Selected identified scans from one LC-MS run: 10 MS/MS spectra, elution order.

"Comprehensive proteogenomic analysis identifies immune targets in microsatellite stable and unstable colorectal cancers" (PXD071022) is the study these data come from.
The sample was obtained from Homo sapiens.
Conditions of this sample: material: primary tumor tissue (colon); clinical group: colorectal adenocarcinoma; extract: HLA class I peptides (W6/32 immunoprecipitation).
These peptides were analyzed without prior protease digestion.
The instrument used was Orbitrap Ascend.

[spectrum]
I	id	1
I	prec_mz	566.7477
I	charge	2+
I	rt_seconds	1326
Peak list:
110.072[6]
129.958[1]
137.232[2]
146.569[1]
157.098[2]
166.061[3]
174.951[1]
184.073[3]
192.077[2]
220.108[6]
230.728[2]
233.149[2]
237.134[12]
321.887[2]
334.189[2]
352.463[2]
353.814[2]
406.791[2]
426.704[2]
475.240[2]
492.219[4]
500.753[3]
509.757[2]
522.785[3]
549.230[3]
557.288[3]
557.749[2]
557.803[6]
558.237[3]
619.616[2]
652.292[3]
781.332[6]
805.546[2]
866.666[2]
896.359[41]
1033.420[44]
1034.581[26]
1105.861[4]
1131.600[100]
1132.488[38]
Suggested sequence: VHDESRQMM
Confidence: 0.99
Next best: none found
Peak identities: {"1033.420": "y8", "896.359": "y7", "1132.488": "parent", "237.134": "b2", "781.332": "y6", "110.072": "Imm-H", "492.219": "b8++", "558.237": "parent-NH3++", "652.292": "y5", "557.749": "parent-H2O++", "426.704": "b7++"}

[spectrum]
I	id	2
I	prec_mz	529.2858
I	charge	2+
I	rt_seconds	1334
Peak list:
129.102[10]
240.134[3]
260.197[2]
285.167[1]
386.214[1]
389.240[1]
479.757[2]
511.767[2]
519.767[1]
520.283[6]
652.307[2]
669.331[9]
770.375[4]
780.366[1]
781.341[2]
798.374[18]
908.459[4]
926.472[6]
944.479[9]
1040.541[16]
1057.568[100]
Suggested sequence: QRTPGEEKI
Confidence: 0.99
Next best: none found
Peak identities: {"1057.568": "parent", "798.374": "b7", "669.331": "b6", "520.283": "parent-H2O++", "926.472": "b8", "908.459": "b8-H2O", "770.375": "a7", "260.197": "y2", "781.341": "b7-NH3", "652.307": "b6-NH3", "780.366": "b7-H2O", "389.240": "y3", "285.167": "b2", "386.214": "b3"}

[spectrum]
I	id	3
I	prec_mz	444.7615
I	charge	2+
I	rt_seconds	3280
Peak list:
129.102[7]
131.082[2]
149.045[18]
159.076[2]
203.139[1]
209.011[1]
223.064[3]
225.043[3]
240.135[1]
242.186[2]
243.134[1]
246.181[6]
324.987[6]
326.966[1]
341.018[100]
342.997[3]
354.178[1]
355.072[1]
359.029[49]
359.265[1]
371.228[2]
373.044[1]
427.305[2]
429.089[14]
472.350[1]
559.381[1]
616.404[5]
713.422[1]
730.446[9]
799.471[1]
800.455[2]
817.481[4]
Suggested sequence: ASNGSLLKV
Confidence: 0.90
Next best: none found
Peak identities: {"730.446": "y7", "246.181": "y2", "616.404": "y6", "817.481": "y8", "800.455": "y8-NH3", "131.082": "a2", "159.076": "b2", "359.265": "y3", "799.471": "y8-H2O", "559.381": "y5", "713.422": "y7-NH3", "472.350": "y4"}

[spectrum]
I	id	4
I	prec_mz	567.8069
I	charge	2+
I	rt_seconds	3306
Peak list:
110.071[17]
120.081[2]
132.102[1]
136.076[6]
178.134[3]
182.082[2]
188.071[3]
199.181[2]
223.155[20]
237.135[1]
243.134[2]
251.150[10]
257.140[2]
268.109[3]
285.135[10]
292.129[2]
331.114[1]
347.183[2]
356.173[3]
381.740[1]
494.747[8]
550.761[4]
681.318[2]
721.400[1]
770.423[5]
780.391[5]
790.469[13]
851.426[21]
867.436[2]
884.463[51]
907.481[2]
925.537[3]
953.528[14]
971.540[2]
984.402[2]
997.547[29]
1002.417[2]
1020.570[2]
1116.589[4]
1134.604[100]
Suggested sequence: HINGRVLYY
Confidence: 0.99
Next best: none found
Peak identities: {"1134.604": "parent", "884.463": "y7", "997.547": "y8", "223.155": "a2", "110.071": "Imm-H", "953.528": "b8", "790.469": "b7", "251.150": "b2", "136.076": "Imm-Y", "770.423": "y6", "925.537": "a8", "867.436": "y7-NH3", "182.082": "y1", "347.183": "b3-H2O"}

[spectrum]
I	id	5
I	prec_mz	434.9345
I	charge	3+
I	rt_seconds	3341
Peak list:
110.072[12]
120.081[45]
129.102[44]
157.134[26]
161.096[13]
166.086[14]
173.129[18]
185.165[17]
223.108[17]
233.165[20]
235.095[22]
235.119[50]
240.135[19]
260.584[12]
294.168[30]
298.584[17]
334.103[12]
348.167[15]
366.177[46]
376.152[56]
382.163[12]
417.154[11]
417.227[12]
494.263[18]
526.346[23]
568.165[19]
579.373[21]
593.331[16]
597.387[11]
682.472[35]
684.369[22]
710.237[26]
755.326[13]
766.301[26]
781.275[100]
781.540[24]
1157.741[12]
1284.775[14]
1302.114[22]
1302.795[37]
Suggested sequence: QRLKAIVAEKF
Confidence: 0.99
Next best: none found
Peak identities: {"120.081": "Imm-F", "1302.795": "parent", "526.346": "b4", "579.373": "b5-H2O", "494.263": "y4", "593.331": "y5", "166.086": "y1", "597.387": "b5"}

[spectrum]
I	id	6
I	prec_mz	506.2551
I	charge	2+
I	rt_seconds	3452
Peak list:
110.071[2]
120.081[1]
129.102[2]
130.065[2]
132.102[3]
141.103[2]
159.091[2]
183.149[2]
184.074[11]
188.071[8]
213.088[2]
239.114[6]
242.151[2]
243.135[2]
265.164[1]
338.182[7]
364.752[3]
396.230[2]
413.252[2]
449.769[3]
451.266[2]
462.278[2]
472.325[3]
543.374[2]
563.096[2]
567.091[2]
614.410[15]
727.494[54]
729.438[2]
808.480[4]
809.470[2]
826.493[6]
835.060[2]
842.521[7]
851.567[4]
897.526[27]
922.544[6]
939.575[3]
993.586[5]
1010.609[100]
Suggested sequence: THVLGGNQW
Confidence: 0.90
Next best: none found
Peak identities: {"338.182": "b3", "239.114": "b2", "110.071": "Imm-H", "159.091": "Imm-W", "451.266": "b4"}

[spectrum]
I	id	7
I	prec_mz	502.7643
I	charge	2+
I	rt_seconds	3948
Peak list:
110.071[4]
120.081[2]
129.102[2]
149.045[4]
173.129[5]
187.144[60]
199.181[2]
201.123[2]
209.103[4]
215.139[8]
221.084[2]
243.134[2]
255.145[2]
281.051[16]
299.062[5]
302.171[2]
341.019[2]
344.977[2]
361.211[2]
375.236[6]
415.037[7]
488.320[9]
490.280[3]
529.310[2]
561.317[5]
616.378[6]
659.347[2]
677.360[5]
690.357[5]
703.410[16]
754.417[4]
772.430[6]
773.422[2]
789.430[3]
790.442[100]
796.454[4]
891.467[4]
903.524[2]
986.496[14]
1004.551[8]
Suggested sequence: QSVEAALRM
Confidence: 0.90
Next best: none found
Peak identities: {"690.357": "y6", "561.317": "y5", "789.430": "y7", "490.280": "y4"}
Apparently also in the isolation window: TLSSQISRL, charge 2, m/z 502.79; its peaks: b2 215.139, b3 302.171, y3 375.236, y4 488.320, y5 616.378, y6 703.410, y7 790.442, y8 903.524

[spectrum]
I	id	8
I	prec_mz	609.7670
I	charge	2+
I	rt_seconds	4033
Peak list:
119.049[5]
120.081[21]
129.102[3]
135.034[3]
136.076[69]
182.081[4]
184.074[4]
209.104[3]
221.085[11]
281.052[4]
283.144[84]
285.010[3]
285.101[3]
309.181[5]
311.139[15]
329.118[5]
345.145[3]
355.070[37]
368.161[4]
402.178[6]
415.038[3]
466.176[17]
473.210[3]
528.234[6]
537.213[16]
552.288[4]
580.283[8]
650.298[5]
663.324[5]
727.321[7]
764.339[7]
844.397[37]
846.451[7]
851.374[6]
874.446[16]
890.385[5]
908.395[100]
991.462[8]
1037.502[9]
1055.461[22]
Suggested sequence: YFGSNIAHM[Oxidation]Y
Confidence: 0.99
Next best: none found
Peak identities: {"908.395": "y8", "283.144": "a2", "136.076": "Imm-Y", "844.397": "y8-CH4SO", "1055.461": "y9", "120.081": "Imm-F", "466.176": "y3", "537.213": "y4", "311.139": "b2", "991.462": "y9-CH4SO", "764.339": "y6", "851.374": "y7", "528.234": "y9++", "402.178": "y3-CH4SO", "329.118": "y2", "650.298": "y5", "890.385": "y8-H2O", "182.081": "y1", "368.161": "b3", "285.101": "int HM[Oxidation]", "209.104": "int AH"}

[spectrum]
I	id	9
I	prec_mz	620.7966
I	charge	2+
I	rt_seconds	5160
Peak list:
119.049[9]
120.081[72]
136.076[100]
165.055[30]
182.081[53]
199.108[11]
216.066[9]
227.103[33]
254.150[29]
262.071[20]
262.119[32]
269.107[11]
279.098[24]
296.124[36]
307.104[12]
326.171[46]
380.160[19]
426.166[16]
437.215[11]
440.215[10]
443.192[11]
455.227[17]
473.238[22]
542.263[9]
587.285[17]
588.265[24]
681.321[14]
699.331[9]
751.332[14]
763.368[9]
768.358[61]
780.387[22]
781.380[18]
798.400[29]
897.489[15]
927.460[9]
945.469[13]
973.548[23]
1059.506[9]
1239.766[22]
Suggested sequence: GTLSNPEVFNY
Confidence: 0.99
Next best: none found
Peak identities: {"136.076": "Imm-Y", "120.081": "Imm-F", "768.358": "y6", "182.081": "y1", "326.171": "int PEV", "296.124": "y2", "227.103": "int PE", "262.119": "int FN", "254.150": "b3-H2O", "798.400": "b8", "279.098": "y2-NH3", "780.387": "b8-H2O", "473.238": "b5", "781.380": "b8-NH3", "587.285": "int PEVFN", "455.227": "b5-H2O", "426.166": "y3-NH3", "681.321": "b7-H2O", "751.332": "y6-NH3", "945.469": "b9", "443.192": "y3", "199.108": "int PE-CO", "440.215": "int NPEV", "542.263": "y4", "699.331": "b7", "1059.506": "b10", "927.460": "b9-H2O"}

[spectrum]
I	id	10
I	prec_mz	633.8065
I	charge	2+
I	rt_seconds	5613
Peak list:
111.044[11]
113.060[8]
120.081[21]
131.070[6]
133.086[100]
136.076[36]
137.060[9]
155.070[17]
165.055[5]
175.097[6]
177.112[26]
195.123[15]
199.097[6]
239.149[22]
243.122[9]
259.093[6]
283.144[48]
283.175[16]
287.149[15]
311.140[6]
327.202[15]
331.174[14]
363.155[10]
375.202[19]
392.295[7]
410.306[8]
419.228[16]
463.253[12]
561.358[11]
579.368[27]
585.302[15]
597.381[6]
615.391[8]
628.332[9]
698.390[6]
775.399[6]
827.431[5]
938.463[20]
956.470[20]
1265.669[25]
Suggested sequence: YFEEIKQFY
Confidence: 0.99
Next best: none found
Peak identities: {"283.144": "a2", "136.076": "Imm-Y", "120.081": "Imm-F", "938.463": "b7", "956.470": "y7", "585.302": "y4", "311.140": "b2", "698.390": "y5", "827.431": "y6"}